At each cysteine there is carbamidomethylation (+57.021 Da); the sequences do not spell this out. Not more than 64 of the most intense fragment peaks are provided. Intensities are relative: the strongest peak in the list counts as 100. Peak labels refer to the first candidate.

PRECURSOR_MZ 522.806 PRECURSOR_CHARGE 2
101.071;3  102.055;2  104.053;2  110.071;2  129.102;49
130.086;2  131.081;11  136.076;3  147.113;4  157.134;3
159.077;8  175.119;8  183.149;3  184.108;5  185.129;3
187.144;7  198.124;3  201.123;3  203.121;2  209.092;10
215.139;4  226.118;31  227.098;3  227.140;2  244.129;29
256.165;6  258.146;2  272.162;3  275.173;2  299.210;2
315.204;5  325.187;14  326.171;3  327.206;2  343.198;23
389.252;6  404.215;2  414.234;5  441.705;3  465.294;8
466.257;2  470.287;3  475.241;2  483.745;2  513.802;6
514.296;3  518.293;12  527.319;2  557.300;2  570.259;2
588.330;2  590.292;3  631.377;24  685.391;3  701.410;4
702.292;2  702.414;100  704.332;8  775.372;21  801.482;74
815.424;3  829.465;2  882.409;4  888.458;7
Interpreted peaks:
175.119,y(1)
389.252,y(3)
518.293,y(4)
631.377,y(5)
702.414,y(6)
801.482,y(7)
465.294,y(8)²⁺
244.129,b(2)
343.198,b(3)
414.234,b(4)
527.319,b(5)
685.391,y(6)-NH3
226.118,b(2)-H2O
325.187,b(3)-H2O
326.171,b(3)-NH3
315.204,a(3)
513.802,precursor-H2O²⁺
514.296,precursor-NH3²⁺
157.134,AL-CO internal
185.129,AL internal
187.144,TL-CO internal
215.139,TL internal
299.210,KVA internal
102.055,imm. E
Possible identities:
* DKVALETLR	0.99
Modified residues: none; Chemical formula: C45H81N13O15; Calculated monoisotopic mass: 1043.5975 Da; Share of listed intensity explained: 65%; Bonds covered: 7 of 8; Order not shown by the fragments: T7-L8
Further peaks fit a co-eluting peptide: SAIANWEQK [z=2] - y(1) 147.113, b(2) 159.077, b(3) 272.162, y(2) 275.173, y(3) 404.215, y(4) 590.292, y(5) 704.332, y(6) 775.372, y(7) 888.458

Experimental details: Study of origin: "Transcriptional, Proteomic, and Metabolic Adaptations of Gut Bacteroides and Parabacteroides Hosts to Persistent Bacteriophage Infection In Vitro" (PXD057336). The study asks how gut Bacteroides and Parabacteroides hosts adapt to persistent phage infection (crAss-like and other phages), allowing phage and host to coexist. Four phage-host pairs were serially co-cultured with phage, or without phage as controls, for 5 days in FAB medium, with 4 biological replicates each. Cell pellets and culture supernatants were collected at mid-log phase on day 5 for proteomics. Digestion was done with trypsin. Acquisition details: instrument Orbitrap Exploris 480, fragmentation HCD.